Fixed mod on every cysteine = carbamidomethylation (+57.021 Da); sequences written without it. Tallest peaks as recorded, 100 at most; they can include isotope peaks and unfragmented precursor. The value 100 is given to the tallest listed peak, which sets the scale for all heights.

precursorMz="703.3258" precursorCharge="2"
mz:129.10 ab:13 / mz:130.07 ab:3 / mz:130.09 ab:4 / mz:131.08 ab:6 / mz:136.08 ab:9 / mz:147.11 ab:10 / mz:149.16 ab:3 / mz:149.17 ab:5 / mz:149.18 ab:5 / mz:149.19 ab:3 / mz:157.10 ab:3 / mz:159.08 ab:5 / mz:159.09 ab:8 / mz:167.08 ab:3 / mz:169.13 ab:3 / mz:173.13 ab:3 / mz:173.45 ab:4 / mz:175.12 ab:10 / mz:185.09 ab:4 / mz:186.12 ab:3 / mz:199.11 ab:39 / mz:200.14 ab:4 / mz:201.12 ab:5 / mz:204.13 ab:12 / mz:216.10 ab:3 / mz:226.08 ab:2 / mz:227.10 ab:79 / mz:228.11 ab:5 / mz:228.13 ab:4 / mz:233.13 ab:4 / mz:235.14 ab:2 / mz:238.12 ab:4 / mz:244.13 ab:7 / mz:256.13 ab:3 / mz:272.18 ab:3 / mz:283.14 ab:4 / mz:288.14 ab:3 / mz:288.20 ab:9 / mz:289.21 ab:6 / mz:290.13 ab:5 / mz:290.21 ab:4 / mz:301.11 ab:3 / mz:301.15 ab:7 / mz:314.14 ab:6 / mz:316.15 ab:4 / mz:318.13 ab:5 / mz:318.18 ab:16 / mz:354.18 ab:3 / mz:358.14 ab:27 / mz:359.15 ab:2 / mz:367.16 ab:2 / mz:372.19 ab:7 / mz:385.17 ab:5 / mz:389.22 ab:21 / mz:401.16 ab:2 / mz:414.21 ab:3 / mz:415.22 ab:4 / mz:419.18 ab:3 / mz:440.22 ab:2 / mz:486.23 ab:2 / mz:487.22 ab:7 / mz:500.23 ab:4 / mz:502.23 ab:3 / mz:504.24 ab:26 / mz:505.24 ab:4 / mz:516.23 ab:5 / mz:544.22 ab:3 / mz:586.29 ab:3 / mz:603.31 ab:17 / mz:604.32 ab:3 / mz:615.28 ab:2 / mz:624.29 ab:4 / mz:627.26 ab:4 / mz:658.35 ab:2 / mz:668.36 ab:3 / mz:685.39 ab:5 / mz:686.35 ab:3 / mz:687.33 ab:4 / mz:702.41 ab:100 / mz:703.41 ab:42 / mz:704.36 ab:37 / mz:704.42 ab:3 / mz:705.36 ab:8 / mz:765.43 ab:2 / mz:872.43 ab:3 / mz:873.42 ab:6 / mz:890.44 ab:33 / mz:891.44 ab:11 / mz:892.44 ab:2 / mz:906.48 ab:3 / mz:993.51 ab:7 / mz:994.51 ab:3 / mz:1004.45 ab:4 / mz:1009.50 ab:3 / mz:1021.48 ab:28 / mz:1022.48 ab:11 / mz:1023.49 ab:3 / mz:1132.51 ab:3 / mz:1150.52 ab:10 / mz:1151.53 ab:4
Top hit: ASPEMWTVDANGK
Est. probability: 99%
Modifications: none; Molecular formula: C60H92N16O21S; Monoisotopic mass: 1404.6344 Da; Explained intensity: 61%; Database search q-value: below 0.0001; Protein's organism: Fusobacterium nucleatum; Order not fixed by the main ion series: A1-S2, W6-T7
Assignments: {"227.10": "int(PE)", "199.11": "int(PE-CO)", "890.44": "y(8)", "1021.48": "y(9)", "358.14": "int(PEM)", "504.24": "y(5)", "389.22": "y(4)", "603.31": "y(6)", "318.18": "y(3)", "129.10": "y(1)-H2O", "204.13": "y(2)", "1022.48": "y(9) iso1", "891.44": "y(8) iso1", "1150.52": "y(10)", "147.11": "y(1)", "159.09": "imm. W", "372.19": "y(4)-NH3", "487.22": "y(5)-NH3", "301.15": "y(3)-NH3", "131.08": "a(2)", "873.42": "y(8)-NH3", "314.14": "int(SPE)", "228.11": "int(PE) iso1", "201.12": "int(TV)", "318.13": "int(MW)", "159.08": "b(2)", "290.13": "int(MW-CO)", "385.17": "b(4)", "687.33": "y(7)-NH3", "130.09": "y(1)-NH3", "624.29": "y(11)^2+", "1151.53": "y(10) iso1", "1004.45": "y(9)-NH3", "185.09": "int(SP)", "228.13": "a(3)", "505.24": "y(5) iso1", "316.15": "int(TVD)", "238.12": "b(3)-H2O", "544.22": "int(PEMW)", "1023.49": "y(9) iso2", "419.18": "int(MWT)", "157.10": "int(SP-CO)", "604.32": "y(6) iso1", "301.11": "int(DAN)", "167.08": "int(SP-H2O)", "186.12": "y(2)-H2O", "173.13": "int(TV-CO)", "502.23": "y(9)-H2O^2+", "686.35": "y(7)-H2O", "256.13": "b(3)", "872.43": "y(8)-H2O", "586.29": "y(6)-NH3", "1132.51": "y(10)-H2O", "288.14": "int(WT)", "401.16": "int(MWT-H2O)", "359.15": "int(PEM) iso1", "486.23": "y(5)-H2O", "615.28": "y(11)-H2O^2+", "367.16": "b(4)-H2O", "892.44": "y(8) iso2"}

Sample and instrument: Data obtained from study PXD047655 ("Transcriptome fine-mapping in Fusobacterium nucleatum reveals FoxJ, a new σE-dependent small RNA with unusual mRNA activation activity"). The origin of the sample is Fusobacterium nucleatum subsp. nucleatum ATCC 23726. Sample conditions: strain: ATCC 23726; material: cells; genome: NZ_CP028109.1. Proteolysis: trypsin. Which instrument and fragmentation? Orbitrap Fusion and HCD.